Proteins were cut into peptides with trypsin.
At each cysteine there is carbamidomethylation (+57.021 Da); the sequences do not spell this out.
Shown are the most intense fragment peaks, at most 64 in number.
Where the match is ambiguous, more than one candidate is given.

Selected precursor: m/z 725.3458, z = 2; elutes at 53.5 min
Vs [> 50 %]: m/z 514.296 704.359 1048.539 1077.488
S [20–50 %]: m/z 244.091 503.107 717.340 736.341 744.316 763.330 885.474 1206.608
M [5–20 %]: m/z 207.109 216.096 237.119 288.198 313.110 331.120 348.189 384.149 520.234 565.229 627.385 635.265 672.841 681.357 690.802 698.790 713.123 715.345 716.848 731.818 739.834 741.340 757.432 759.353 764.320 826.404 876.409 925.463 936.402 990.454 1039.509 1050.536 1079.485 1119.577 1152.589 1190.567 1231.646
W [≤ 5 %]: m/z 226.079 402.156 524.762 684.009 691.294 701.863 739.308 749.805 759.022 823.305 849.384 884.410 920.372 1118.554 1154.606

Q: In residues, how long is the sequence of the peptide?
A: 12 amino acid residues.

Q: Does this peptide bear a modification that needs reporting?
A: No.

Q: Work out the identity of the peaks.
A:
288.198	y2+ +IR
514.296	y4+ +PE
627.385	y5+ +L
885.474	y7+ +EE
1048.539	y8+ +Y
524.762	y8++
1119.577	y9+ +A
1206.608	y10+ +S
244.091	b2+ +NE
331.120	b3+ +S
402.156	b4+ +A
565.229	b5+ +Y
823.305	b7+ +EE
936.402	b8+ +L
226.079	b2-H2O+
313.110	b3-H2O+
384.149	b4-H2O+
216.096	a2+

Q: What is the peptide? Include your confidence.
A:
* NESAYEELPEIR (prob. 0.99)

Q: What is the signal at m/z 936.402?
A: m/z 936.402, ion b8+, the first 8 residues (NESAYEEL), charge 1+.